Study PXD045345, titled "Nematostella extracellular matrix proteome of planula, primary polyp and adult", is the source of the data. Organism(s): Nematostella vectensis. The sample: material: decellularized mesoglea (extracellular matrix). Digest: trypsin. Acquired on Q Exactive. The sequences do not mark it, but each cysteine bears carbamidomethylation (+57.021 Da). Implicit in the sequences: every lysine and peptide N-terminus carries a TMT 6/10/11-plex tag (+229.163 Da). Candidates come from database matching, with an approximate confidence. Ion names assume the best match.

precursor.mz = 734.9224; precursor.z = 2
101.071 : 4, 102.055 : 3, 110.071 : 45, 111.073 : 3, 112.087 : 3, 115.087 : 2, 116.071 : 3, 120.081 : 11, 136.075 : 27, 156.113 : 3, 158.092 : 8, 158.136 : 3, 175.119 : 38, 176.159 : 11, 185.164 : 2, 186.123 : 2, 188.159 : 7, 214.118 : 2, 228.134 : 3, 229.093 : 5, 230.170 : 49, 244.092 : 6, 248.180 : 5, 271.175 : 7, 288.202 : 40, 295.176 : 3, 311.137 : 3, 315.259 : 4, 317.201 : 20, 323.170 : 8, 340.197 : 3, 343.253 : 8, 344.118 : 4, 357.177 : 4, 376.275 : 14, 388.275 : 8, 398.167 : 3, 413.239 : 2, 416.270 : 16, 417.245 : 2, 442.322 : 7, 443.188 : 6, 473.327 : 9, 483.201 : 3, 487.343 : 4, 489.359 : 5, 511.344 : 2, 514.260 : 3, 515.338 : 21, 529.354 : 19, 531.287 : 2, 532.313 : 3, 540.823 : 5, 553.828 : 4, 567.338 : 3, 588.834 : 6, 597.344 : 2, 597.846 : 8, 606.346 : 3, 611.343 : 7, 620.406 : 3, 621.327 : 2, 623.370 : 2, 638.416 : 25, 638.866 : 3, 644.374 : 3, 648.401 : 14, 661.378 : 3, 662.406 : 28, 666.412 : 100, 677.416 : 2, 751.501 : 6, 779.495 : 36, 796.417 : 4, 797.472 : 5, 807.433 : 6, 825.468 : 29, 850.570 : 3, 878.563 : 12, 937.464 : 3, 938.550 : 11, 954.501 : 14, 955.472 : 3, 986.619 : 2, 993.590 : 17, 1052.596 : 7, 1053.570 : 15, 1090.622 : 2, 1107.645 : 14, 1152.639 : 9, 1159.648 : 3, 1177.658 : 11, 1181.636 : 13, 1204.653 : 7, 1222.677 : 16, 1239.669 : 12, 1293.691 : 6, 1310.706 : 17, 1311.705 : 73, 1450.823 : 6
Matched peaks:
175.119	y1
288.202	y2
417.245	y3
531.287	y4
644.374	y5
807.433	y6
954.501	y7
1053.570	y8
1152.639	y9
317.201	b1
416.270	b2
515.338	b3
662.406	b4
825.468	b5
938.550	b6
1052.596	b7
1181.636	b8
158.092	y1-NH3
271.175	y2-NH3
514.260	y4-NH3
388.275	a2
487.343	a3
797.472	a5
357.177	internal INE
102.055	Imm-E
112.087	Imm-R-NH3
120.081	Imm-F
136.075	Imm-Y
230.170	tag ion
Best candidate: SVVFYINEIR
Confidence: 0.99
Modified residues: only the fixed ones
Formula: C66[13C]4H110N15[15N]O18
Error: +0.9 ppm
Intensity explained: 38%
Backbone bonds with an ion: 9 of 9
From protein: Complement component C3 (NvC3-1, B9X080)
Position in protein: 1512-1521
Protein's organism: Nematostella vectensis
Precursor neutral mass: 1467.830 Da
Order not shown by the fragments: none